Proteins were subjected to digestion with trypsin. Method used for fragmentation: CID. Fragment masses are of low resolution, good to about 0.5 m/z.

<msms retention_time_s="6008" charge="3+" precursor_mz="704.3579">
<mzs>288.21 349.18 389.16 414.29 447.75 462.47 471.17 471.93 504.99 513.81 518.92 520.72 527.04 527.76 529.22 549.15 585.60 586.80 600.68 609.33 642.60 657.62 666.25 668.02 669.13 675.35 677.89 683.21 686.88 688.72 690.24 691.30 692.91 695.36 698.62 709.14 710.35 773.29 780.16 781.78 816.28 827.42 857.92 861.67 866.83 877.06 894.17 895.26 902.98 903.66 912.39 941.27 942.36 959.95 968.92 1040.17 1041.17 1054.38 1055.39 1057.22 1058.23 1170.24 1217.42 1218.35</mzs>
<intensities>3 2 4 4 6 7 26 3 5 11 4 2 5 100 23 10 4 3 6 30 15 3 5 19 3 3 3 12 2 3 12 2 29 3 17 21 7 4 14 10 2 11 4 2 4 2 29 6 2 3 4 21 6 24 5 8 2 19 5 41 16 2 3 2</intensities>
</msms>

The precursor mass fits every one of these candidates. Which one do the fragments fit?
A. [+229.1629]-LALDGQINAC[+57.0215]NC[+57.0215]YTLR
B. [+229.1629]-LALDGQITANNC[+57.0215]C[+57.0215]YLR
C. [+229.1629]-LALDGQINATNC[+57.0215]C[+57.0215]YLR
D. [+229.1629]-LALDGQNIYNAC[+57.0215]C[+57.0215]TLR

D - [+229.1629]-LALDGQNIYNAC[+57.0215]C[+57.0215]TLR.

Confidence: 99%
Assigned peaks: [(288.21, "y2"), (389.16, "y3"), (471.17, "b7++"), (527.76, "b8++"), (529.22, "y8++"), (549.15, "y4"), (585.60, "y9++"), (609.33, "b9++"), (642.60, "y10++"), (666.25, "b10++"), (692.91, "b11-H2O++"), (709.14, "y5"), (780.16, "y6"), (781.78, "b12++"), (827.42, "b6"), (894.17, "y7"), (895.26, "y7 13C"), (912.39, "b14++"), (941.27, "b7"), (942.36, "b7 13C"), (959.95, "b15-H2O++"), (968.92, "b15++"), (1040.17, "y8-NH3"), (1041.17, "y8-NH3 13C"), (1054.38, "b8"), (1055.39, "b8 13C"), (1057.22, "y8"), (1058.23, "y8 13C"), (1170.24, "y9"), (1217.42, "b9"), (1218.35, "b9 13C")]